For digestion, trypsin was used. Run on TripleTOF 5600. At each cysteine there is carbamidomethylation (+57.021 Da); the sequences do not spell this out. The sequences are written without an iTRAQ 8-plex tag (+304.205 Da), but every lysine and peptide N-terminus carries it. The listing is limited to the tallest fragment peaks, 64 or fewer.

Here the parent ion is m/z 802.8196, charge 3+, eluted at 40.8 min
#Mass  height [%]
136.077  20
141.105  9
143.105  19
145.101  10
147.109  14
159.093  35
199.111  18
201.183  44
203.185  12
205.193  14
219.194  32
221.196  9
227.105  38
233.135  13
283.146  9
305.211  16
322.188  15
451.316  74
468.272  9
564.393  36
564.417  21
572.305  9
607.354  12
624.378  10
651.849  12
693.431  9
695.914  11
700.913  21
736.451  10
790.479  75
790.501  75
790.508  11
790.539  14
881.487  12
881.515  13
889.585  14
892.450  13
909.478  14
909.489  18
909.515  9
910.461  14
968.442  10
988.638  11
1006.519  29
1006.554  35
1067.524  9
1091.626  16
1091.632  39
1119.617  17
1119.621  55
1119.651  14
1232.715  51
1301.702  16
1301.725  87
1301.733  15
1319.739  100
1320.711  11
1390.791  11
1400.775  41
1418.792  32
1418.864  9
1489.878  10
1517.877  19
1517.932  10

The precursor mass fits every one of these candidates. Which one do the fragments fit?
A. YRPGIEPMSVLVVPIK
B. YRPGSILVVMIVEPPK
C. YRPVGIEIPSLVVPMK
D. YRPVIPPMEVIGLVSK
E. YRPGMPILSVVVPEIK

Answer: E
Matched b and y ions stand at 4 for A, 5 for B, 5 for C, 3 for D and 13 for E.

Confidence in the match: 99%
Marked peaks: 136.077: Y immonium, 305.211: intact tag, 451.316: y1, 468.272: b1, 564.393: y2, 607.354: b2-NH3, 624.378: b2, 693.431: a3, 700.913: b10-H2O 2+, 790.501: y4, 892.450: b5-NH3, 909.489: b5, 988.638: y6, 1006.554: b6, 1091.632: a7, 1119.621: b7, 1232.715: b8, 1301.733: b9-H2O, 1319.739: b9, 1400.775: b10-H2O, 1418.792: b10, 1489.878: a11, 1517.877: b11